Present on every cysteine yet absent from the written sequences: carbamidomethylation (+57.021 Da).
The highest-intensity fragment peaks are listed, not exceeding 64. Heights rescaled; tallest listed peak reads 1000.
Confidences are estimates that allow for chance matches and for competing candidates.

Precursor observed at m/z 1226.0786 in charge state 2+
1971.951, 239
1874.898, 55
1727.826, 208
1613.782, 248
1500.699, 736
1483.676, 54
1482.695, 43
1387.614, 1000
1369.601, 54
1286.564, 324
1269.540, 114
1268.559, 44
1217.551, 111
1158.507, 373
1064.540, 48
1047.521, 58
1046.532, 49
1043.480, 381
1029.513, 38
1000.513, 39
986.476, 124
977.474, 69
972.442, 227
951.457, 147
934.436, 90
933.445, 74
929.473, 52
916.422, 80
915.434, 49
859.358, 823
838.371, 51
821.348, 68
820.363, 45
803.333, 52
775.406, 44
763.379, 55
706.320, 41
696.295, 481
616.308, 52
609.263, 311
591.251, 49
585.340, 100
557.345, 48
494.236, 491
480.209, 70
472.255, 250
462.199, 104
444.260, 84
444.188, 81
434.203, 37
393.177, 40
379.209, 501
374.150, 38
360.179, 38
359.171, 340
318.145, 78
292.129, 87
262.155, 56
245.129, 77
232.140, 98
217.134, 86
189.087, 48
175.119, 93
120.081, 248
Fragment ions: 120.081 (imm(F)), 175.119 (y1+), 189.087 (b2+), 217.134 (internal PF-CO), 232.140 (y2+), 245.129 (internal PF), 292.129 (internal FGS), 318.145 (b3-H2O+), 359.171 (internal PFN), 379.209 (y3+), 393.177 (b4+), 462.199 (b5-H2O+), 472.255 (internal PFNL), 480.209 (b5+), 494.236 (y4+), 585.340 (internal PFNLL), 609.263 (y5+), 696.295 (y6+), 706.320 (b7-H2O+), 820.363 (b8-H2O+), 821.348 (b8-NH3+), 838.371 (b8+), 859.358 (y7+), 933.445 (b9-H2O+), 934.436 (b9-NH3+), 951.457 (b9+), 972.442 (y8+), 977.474 (y17-H2O++), 986.476 (y17++), 1043.480 (y9+), 1046.532 (b10-H2O+), 1047.521 (b10-NH3+), 1064.540 (b10+), 1158.507 (y10+), 1268.559 (y11-H2O+), 1269.540 (y11-NH3+), 1286.564 (y11+), 1369.601 (y12-H2O+), 1387.614 (y12+), 1482.695 (y13-H2O+), 1483.676 (y13-NH3+), 1500.699 (y13+), 1613.782 (y14+), 1727.826 (y15+), 1874.898 (y16+), 1971.951 (y17+)
Possible peptides: {"STFGSPFNLLTQDAIYSN(+0.98)N(+0.98)FGR": "near certain"}
Mods: deamidation on N18 and deamidation on N19
Calculated mass: 2450.1390 Da
Mass error: +1.5 ppm
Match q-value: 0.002
Protein's organism: Brassica napus

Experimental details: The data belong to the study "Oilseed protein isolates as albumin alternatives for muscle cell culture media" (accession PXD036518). Conditions of this sample: organism: Brassica napus; material: rapeseed protein isolate; extract: alkaline extraction, acid precipitation, soluble at pH 7.2, ultrafiltration 3 kDa. The digest was prepared with trypsin. The peptide ions were fragmented by HCD; the mass spectrometer was Orbitrap Exploris 480.